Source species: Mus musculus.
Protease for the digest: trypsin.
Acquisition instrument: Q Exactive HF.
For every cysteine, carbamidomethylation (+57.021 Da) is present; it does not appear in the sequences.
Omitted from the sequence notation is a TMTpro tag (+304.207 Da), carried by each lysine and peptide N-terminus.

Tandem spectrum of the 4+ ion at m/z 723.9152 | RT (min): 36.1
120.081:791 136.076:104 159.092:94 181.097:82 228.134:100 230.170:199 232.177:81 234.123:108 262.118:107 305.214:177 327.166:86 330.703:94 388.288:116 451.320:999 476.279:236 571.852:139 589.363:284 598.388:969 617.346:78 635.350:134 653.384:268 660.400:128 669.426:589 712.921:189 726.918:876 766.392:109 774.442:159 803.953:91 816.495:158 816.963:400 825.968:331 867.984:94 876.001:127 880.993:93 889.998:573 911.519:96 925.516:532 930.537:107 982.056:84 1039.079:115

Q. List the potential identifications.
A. GNLANVIRYFPTQALNFAFK
Conf.: confident, 99%
Other contenders: none close

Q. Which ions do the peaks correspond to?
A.
451.32 y1
598.39 y2
726.92 b10(2+)
120.08 Imm-F
669.43 y3
890.00 b13(2+)
925.52 b14(2+)
816.96 b12-18(2+)
825.97 b12(2+)
589.36 b3
653.38 b9(2+)
476.28 b2
305.21 cleaved tag
774.44 b5
816.50 y4
571.85 b8(2+)
660.40 b4
1039.08 b16(2+)
234.12 NF-28 internal
930.54 y5
262.12 NF internal
136.08 Imm-Y
228.13 NL internal
880.99 b13-18(2+)
327.17 PTQ internal
982.06 b15(2+)